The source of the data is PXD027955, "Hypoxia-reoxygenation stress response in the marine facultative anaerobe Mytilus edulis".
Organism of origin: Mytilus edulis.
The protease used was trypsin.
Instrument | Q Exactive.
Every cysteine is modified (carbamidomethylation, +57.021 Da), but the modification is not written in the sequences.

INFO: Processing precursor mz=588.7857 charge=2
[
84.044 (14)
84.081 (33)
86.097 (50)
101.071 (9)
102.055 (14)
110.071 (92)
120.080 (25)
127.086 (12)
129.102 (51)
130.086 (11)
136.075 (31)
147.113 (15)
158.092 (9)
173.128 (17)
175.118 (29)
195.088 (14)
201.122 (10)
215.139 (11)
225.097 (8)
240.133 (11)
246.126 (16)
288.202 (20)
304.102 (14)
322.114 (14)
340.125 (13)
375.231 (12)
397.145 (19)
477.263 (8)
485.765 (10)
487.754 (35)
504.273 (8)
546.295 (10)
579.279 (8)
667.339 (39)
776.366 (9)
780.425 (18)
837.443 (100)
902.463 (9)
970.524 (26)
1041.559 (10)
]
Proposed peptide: DSHGIYESLR (0.99)
Modifications: none; Elemental formula: C50H77N15O18; Intensity explained: 66%; Bonds covered: 8 of 9; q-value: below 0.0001; Measured neutral mass: 1175.557 Da; Order not shown by the fragments: D1-S2
Peak labels: 84.044 imm. E-H2O, 86.097 imm. L/I, 102.055 imm. E, 110.071 imm. H, 136.075 imm. Y, 158.092 y1-NH3, 173.128 int SL-CO, 175.118 y1, 195.088 int HG, 201.122 int SL, 225.097 int SH, 288.202 y2, 322.114 b3-H2O, 340.125 b3, 375.231 y3, 397.145 b4, 487.754 y8²⁺, 504.273 y4, 667.339 y5, 780.425 y6, 837.443 y7